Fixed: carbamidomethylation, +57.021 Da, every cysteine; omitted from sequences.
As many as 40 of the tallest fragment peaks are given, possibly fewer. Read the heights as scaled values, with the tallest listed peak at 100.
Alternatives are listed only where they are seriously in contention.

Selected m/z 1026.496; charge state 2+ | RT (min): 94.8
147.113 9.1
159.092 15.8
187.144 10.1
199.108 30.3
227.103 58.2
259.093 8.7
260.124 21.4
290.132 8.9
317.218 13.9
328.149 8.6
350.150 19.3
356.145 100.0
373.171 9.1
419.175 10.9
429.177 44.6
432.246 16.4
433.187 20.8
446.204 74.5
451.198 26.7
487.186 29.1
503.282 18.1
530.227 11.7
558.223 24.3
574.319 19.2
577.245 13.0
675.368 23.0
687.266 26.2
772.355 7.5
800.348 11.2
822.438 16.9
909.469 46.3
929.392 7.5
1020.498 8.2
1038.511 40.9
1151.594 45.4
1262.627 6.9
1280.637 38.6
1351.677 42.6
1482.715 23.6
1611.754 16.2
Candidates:
1. LTPEEMAELESFTAADAVK	99%
Mods: none
Elemental formula: C89H142N20O33S
Share of listed intensity explained: 70%
Backbone bonds with an ion: 14 of 18
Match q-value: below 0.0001
Protein match: Auxin-induced protein PCNT115 family (KK1_019472, A0A151TCR8)
Location: 299-317
Protein's organism: Cajanus cajan
Neutral mass: 2050.977 Da
Assignments:
| m/z | ion |
|---|---|
| 356.145 | int. PEE |
| 227.103 | int. PE |
| 909.469 | y9 |
| 1151.594 | y11 |
| 1351.677 | y13 |
| 1038.511 | y10 |
| 1280.637 | y12 |
| 199.108 | int. TP |
| 487.186 | int. PEEM |
| 687.266 | int. PEEMAE |
| 558.223 | int. PEEMA |
| 1482.715 | y14 |
| 675.368 | y7 |
| 574.319 | y6 |
| 503.282 | y5 |
| 822.438 | y8 |
| 432.246 | y4 |
| 1611.754 | y15 |
| 317.218 | y3 |
| 187.144 | a2 |
| 147.113 | y1 |
| 259.093 | int. EE |
| 328.149 | int. TPE |
| 1020.498 | y10-H2O |
| 772.355 | b7 |
| 1262.627 | y12-H2O |

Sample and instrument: The sample analysed here came from Cajanus cajan. Enzymatic digestion was performed using trypsin. Acquired on Q Exactive HF.